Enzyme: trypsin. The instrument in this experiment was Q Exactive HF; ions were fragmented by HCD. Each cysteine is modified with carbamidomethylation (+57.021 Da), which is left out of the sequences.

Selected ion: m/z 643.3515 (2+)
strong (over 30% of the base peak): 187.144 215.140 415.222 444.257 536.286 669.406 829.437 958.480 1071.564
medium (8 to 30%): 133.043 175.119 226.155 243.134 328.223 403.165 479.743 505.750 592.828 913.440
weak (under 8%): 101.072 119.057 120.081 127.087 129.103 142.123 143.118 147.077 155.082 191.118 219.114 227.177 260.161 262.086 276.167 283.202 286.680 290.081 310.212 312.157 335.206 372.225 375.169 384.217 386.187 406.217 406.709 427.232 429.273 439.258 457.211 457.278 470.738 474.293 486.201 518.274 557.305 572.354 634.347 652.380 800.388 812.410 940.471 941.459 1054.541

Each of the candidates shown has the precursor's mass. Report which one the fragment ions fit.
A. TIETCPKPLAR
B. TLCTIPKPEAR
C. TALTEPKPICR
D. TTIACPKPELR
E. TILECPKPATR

Choice E, TILECPKPATR. b and y ions matched in the spectrum: 5 for A, 6 for B, 3 for C, 2 for D and 16 for E.

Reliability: firm
Ion assignments: 133.043 immonium C(cam); 175.119 y1+; 187.144 a2+; 215.140 b2+; 226.155 int. PK; 227.177 int. IL; 243.134 int. LE; 262.086 int. EC-CO; 276.167 y2+; 286.680 y5++; 290.081 int. EC; 310.212 b3-H2O+; 328.223 b3+; 335.206 y6++; 386.187 int. CPK; 403.165 int. LEC; 406.217 y7-H2O++; 406.709 y7-NH3++; 415.222 y7++; 427.232 y4-NH3+; 439.258 b4-H2O+; 444.257 y4+; 470.738 y8-H2O++; 479.743 y8++; 536.286 y9++; 572.354 y5+; 592.828 y10++; 634.347 precursor-H2O++; 652.380 y6-NH3+; 669.406 y6+; 812.410 y7-NH3+; 829.437 y7+; 940.471 y8-H2O+; 941.459 y8-NH3+; 958.480 y8+; 1054.541 y9-NH3+; 1071.564 y9+